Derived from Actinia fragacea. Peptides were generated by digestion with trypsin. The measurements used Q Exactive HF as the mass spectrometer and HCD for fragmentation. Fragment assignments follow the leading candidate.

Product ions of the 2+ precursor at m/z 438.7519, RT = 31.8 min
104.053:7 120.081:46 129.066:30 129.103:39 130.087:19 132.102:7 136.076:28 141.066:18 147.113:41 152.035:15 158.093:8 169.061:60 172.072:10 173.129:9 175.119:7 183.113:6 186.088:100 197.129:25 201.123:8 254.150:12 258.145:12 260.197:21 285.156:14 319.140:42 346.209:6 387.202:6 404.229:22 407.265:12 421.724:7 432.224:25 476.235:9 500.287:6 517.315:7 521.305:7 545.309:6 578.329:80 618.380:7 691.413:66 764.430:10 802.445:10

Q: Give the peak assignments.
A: immonium F = 120.081; y1-H2O+ = 129.103; y1-NH3+ = 130.087; y1+ = 147.113; a2+ = 158.093; b2-NH3+ = 169.061; internal GN = 172.072; b2+ = 186.088; y2+ = 260.197; internal IGN = 285.156; internal GNF = 319.140; y6++ = 346.209; y3+ = 407.265; internal IGNF = 432.224; y4+ = 521.305; y5+ = 578.329; y6+ = 691.413; y7-NH3+ = 802.445

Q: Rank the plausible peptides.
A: GQIGNFIK (0.99)

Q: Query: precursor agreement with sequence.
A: The error is +3.1 ppm relative to the theoretical m/z of 438.7505.

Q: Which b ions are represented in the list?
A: b2.

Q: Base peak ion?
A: The peak at m/z 186.088 belongs to b2+, i.e. the first 2 residues (GQ), charge 1+.

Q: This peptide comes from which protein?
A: Uncharacterized protein LOC116300823 (LOC116300823, A0A6P8IFX5, Actinia tenebrosa), residues 268 to 275.